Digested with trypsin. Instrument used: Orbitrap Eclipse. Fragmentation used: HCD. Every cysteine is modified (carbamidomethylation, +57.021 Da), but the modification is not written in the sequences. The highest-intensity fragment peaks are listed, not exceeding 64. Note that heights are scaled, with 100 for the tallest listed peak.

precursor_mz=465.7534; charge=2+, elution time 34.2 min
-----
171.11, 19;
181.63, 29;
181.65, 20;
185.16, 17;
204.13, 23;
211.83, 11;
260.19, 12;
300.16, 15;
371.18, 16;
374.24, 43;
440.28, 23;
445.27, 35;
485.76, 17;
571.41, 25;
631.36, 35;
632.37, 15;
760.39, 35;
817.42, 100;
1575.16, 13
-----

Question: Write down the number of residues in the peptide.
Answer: Length: 9 residues.

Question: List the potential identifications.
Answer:
1) LGEWAGLGK (confidence 0.99)

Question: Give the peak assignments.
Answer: 204.13 (y2); 374.24 (y4); 445.27 (y5); 631.36 (y6); 760.39 (y7); 817.42 (y8); 171.11 (b2); 300.16 (b3)

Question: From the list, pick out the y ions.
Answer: y2, y4, y5, y6, y7 and y8.

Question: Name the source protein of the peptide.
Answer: Small ribosomal subunit protein eS12 (RPS12, P48589), residues 97 to 105.

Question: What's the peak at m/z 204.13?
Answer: The peak at m/z 204.13 is y2: the last 2 residues (GK), charge 1+.

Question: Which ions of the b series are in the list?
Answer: b2 and b3.